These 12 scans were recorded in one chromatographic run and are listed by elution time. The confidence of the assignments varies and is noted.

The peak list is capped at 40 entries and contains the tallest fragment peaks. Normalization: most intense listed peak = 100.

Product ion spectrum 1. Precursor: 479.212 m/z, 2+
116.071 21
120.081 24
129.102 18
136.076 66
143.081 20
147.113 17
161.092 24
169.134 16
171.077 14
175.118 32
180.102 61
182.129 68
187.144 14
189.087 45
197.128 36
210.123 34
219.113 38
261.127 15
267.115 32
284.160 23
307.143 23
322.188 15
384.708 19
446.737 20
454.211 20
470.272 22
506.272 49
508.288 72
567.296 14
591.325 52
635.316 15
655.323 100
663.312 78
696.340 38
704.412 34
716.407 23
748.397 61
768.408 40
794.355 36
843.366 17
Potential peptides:
  YMDELMR (60%)
Fragment matches:
663.312	y5
136.076	imm Y
794.355	y6
175.118	y1
267.115	a2

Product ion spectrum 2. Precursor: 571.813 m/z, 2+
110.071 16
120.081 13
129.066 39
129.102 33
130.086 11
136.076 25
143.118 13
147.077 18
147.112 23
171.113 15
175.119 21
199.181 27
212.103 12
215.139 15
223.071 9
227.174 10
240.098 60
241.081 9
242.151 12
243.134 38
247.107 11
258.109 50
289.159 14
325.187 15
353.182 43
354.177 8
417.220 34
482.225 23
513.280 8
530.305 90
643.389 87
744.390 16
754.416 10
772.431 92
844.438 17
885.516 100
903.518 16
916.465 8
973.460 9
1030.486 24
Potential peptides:
  EQLEILQNR (99%)
Fragment matches:
885.516	y7
772.431	y6
530.305	y4
643.389	y5
240.098	b2-H2O
258.109	b2
353.182	b3-H2O
243.134	int. LE
417.220	y3
199.181	int. IL-CO
482.225	b4-H2O
175.119	y1
215.139	int. LE-CO
289.159	y2
242.151	int. QL
227.174	int. IL
754.416	y6-H2O
241.081	b2-NH3
513.280	y4-NH3

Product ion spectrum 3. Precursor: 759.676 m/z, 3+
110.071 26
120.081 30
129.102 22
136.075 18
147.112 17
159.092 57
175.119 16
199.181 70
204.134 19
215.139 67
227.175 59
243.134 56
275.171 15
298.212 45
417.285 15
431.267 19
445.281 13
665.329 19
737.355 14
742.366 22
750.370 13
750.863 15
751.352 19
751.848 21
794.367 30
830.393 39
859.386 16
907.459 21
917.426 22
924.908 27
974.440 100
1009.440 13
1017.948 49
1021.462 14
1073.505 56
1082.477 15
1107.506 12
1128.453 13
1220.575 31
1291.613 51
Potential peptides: unidentified
Part of the spectrum fits: IIAFVGSPVEDNEK, charge 2, m/z 759.40; its peaks: y1 147.112, b2 227.175, b3 298.212, b4 445.281, y7 830.393, y8 917.426, y9 974.440, y10 1073.505, y11 1220.575, y12 1291.613

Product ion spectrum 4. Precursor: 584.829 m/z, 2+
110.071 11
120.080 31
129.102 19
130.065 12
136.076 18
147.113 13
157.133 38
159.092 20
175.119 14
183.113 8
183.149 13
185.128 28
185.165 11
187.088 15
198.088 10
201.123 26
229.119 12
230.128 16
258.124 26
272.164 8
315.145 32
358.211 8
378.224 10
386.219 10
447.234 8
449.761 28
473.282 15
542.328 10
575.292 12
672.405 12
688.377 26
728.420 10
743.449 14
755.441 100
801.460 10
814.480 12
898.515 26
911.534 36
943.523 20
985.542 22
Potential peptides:
  AWGVPQELIR (65%)
Fragment matches:
755.441	y6
911.534	y8
315.145	b3
258.124	b2
159.092	imm W
230.128	a2
175.119	y1
378.224	y6++

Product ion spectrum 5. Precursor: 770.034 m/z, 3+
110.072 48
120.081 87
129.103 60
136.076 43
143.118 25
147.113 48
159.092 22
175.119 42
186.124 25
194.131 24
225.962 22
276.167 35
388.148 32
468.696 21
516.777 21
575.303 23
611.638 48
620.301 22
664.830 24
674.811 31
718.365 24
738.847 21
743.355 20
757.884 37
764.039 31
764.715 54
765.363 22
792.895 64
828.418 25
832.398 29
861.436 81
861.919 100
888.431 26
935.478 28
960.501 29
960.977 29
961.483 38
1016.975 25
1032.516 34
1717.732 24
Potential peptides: not identified

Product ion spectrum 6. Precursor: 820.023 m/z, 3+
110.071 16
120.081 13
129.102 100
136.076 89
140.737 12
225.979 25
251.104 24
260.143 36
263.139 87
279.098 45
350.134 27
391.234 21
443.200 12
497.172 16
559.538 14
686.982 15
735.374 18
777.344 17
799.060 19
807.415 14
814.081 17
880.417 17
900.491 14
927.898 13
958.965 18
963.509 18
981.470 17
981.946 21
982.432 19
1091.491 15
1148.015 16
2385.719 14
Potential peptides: none found

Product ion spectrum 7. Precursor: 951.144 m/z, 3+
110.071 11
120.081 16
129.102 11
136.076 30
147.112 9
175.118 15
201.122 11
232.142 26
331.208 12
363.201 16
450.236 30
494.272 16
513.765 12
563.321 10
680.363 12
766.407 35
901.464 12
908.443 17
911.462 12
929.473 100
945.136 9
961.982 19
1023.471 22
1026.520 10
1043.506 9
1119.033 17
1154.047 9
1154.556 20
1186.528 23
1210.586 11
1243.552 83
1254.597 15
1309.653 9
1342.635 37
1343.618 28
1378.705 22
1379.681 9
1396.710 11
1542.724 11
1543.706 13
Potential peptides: no confident match

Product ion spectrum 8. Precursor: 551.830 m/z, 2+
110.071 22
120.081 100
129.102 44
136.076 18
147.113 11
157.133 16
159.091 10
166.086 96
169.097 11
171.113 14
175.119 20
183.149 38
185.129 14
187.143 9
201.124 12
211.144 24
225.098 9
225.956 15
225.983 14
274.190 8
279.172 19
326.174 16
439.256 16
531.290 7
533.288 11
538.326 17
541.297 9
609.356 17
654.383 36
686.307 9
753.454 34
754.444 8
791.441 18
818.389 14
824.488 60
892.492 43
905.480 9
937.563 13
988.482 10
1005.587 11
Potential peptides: none found

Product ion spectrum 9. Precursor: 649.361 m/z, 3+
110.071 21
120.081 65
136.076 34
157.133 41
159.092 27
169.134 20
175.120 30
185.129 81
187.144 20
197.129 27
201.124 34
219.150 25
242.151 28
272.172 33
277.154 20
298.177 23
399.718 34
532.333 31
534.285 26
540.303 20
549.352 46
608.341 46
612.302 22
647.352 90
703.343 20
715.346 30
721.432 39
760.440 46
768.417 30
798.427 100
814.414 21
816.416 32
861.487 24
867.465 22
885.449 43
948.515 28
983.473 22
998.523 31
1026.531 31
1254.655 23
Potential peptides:
  VFSYLVTGASTVLGVYAAK (45%)
Fragment matches:
798.427	y16-NH3++
120.081	imm F
608.341	y6
721.432	y7
201.124	y2-NH3
136.076	imm Y
534.285	y5-NH3
219.150	a2
867.465	b8
540.303	y11++
Likely interfering peptide: LSDYHVVALSTIDLLMR, charge 3, m/z 649.35; its peaks: y1 175.120, y5 647.352, b6 715.346, y6 760.440, b7 814.414, y7 861.487, b8 885.449, y8 948.515

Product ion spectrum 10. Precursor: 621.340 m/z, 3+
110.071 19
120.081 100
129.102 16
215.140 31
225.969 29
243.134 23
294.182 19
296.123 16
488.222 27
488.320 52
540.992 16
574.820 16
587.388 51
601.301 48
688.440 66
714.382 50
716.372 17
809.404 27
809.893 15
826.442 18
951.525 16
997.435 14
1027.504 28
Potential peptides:
  IPAFGDIPTDFTVSLLR (90%)
Fragment matches:
120.081	imm F
688.440	y6
488.320	y4
587.388	y5
714.382	b7
601.301	b6
1027.504	b10
826.442	y15++
574.820	y10++

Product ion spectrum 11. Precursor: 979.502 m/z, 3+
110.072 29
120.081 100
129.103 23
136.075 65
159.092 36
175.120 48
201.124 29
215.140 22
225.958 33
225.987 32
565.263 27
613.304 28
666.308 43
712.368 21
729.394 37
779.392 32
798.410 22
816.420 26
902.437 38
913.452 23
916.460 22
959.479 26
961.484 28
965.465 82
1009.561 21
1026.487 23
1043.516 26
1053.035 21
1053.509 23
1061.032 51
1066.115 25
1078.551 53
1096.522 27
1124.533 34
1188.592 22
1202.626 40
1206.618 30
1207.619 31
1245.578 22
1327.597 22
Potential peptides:
  TGPFNLVSPPLTTYNQQLWLTC(+57.02)VMR (90%)
Fragment matches:
120.081	imm F
965.465	y7
136.075	imm Y
1078.551	y8
1061.032	y17++
175.120	y1
666.308	y5
729.394	b7
159.092	imm W
779.392	y6
1207.619	b12-NH3
1206.618	y9
613.304	b6-NH3
565.263	y4
816.420	b8
1188.592	y9-H2O
798.410	b8-H2O
215.140	int. LT
712.368	b7-NH3

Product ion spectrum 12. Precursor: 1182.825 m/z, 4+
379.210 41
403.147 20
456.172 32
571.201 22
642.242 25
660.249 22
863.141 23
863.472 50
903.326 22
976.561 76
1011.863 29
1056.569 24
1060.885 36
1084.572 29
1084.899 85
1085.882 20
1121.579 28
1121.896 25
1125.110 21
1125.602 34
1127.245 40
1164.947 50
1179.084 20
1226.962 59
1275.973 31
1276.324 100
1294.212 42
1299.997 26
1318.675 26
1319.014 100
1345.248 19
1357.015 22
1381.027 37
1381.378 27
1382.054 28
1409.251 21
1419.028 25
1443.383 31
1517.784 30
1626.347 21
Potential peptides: unidentified

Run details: Organism(s): Scophthalmus maximus. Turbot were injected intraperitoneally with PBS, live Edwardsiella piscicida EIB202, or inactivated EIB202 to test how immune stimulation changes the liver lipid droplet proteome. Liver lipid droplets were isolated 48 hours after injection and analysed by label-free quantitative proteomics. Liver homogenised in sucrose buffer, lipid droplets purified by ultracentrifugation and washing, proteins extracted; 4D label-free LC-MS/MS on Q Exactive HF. The sample: material: liver lipid droplets; time: 48 hours post-injection; treatment: PBS injection (control). Digested with trypsin. Mass spectrometer Q Exactive HF, fragmentation HCD.